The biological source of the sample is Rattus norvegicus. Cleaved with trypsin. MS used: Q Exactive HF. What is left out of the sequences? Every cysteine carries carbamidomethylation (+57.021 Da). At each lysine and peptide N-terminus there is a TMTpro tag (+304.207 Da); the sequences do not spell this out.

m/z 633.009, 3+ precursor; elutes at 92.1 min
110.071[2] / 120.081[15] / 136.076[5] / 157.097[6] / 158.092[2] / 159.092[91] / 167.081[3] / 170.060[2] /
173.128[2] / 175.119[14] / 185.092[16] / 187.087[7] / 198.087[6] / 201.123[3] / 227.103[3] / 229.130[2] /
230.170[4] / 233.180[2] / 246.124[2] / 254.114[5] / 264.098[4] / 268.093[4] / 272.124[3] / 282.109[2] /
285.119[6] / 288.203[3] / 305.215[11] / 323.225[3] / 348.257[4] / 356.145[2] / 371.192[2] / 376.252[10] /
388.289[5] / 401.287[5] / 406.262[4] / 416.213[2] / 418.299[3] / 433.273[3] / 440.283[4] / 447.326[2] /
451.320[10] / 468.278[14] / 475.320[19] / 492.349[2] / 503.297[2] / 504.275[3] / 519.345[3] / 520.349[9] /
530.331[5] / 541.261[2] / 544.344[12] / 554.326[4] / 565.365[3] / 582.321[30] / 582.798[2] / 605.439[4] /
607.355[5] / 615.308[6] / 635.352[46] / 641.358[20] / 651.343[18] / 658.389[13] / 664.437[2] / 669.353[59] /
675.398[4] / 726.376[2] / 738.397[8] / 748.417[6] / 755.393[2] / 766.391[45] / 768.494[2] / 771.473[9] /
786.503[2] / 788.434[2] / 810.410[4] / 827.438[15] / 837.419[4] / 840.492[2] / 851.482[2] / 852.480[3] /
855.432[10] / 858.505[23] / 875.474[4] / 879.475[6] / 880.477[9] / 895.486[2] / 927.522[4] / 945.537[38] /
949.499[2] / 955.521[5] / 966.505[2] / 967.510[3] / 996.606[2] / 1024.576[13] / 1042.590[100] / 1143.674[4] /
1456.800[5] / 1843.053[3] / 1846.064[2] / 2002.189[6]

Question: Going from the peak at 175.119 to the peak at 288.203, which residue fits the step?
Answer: The distance between the peaks is 113.084, which fits the residue mass of leucine or isoleucine (L/I), 113.084.

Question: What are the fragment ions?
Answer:
ion	m/z
y1 +R	175.119
y2 +L	288.203
y3 +L	401.287
y4 +E	530.331
y5 +Q	658.389
y6 +L	771.473
y7 +S	858.505
y8 +S	945.537
y9 +P	1042.590
b1 +Y	468.278
b2 +N	582.321
b3 +S	669.353
b4 +W	855.432
y1-NH3	158.092
y7-H2O	840.492
y8-H2O	927.522
y9-H2O	1024.576
b3-H2O	651.343
b4-H2O	837.419
a1	440.283
a2	554.326
a3	641.358
a4	827.438
internal-PS-CO	157.097
internal-PS-H2O	167.081
internal-SL-CO	173.128
internal-PS	185.092
internal-SL	201.123
internal-PSS-H2O	254.114
internal-PSS	272.124
internal-LQE	371.192
internal-SSLQ	416.213
imm Y	136.076
imm W	159.092
whole tag	305.215

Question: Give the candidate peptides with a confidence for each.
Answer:
- YNSWPSSLQELLR, very strong, 99%

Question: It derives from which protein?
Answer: UDP-glucose:glycoprotein glucosyltransferase 1 (Uggt1, Q9JLA3), residues 470 to 482; it is shared, with other genes numbering 1.

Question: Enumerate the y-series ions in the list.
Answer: y1, y2, y3, y4, y5, y6, y7, y8 and y9.